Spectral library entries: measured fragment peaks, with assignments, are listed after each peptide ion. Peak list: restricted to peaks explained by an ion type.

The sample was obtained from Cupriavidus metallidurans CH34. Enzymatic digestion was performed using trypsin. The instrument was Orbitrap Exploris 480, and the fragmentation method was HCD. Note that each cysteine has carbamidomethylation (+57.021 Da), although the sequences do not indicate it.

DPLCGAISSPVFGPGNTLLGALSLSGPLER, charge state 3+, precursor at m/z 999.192
269.124 13 int. PGN
514.300 15 y4
571.317 28 y5
614.258 34 b6
658.352 37 y6
727.345 34 b7
771.433 12 y7
814.375 15 b8
858.466 67 y8
883.386 15 b9-H2O
901.408 16 b9
971.543 31 y9
1042.594 15 y10
1097.530 16 b11
1099.608 100 y11
1212.692 42 y12
1244.597 14 b12
1325.765 18 y13
Est. probability: 99%

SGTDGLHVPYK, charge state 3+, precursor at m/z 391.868
129.102 91 y1-H2O
130.086 71 y1-NH3
131.081 10 int. GT-CO
136.075 25 Y immonium
141.066 18 int. GT-H2O
145.061 37 b2
147.113 100 y1
159.077 13 int. GT
209.140 10 int. HV-CO
217.081 20 int. TD
233.128 32 int. PY-CO
237.133 17 int. HV
261.122 16 int. PY
274.104 8 int. GTD
308.170 17 int. GLH
310.175 27 y2
322.181 22 y5(2+)
325.648 9 b7-H2O(2+)
407.229 95 y3
423.198 19 int. DGLH
464.746 9 y8(2+)
535.271 8 y10-NH3(2+)
643.361 8 y5
813.460 7 y7
Est. probability: 99%

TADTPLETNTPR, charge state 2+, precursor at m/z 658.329
145.097 53 a2
173.092 32 b2
175.119 15 y1
217.082 19 int. DT
288.117 27 b3
464.250 11 y8(2+)
717.358 27 y6
830.447 12 y7
927.488 100 y8
1028.554 15 y9
1143.563 20 y10
Est. probability: 99%